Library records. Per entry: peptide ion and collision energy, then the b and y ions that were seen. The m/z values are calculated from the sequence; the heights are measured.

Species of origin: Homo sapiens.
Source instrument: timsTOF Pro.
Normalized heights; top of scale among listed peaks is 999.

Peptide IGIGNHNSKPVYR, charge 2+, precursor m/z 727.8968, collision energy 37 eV
284.197 955 b3
534.303 999 y4
592.320 162 b6
662.398 588 y5
706.363 147 b7
749.430 911 y6
793.395 617 b8
863.473 838 y7
921.490 162 b9
1000.532 323 y8
1171.597 735 y10
1341.702 382 y12

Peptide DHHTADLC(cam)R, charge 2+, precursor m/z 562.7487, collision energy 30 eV
253.093 604 b2
390.152 456 b3
448.234 296 y3
562.237 407 b5
563.261 654 y4
634.298 679 y5
677.264 136 b6
735.345 999 y6
790.348 136 b7
872.404 432 y7

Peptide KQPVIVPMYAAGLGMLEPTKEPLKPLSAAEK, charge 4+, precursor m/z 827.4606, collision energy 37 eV
347.193 999 y3
422.250 145 y8 2+
447.267 381 b8 2+
505.262 605 y5
528.799 644 b9 2+
564.318 618 b10 2+
599.836 460 b11 2+
628.347 302 b12 2+
665.434 158 b6
715.398 460 y7
819.459 618 y15 2+
876.001 131 y16 2+
893.528 500 b8
970.032 329 y18 2+
999.034 421 b19 2+
1055.085 329 y20 2+
1056.591 776 b9
1090.603 342 y21 2+
1126.122 592 y22 2+
1127.628 289 b10
1232.671 145 b23 2+
1371.234 131 y26 2+

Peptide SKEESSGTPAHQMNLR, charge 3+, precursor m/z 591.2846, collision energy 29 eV
216.134 999 b2
345.177 140 b3
399.706 795 y6 2+
403.680 483 b8 2+
474.219 279 b4
483.751 935 y8 2+
533.286 709 y4
534.274 462 y9 2+
561.251 483 b5
562.785 247 y10 2+
606.301 827 y11 2+
620.284 226 b12 2+
648.284 719 b6
649.817 279 y12 2+
661.345 612 y5
705.305 247 b7
714.338 580 y13 2+
742.825 462 b14 2+
778.860 440 y14 2+
798.404 687 y6
799.367 301 b15 2+
806.353 269 b8
842.907 580 y15 2+
903.405 215 b9
966.494 698 y8
974.443 580 b10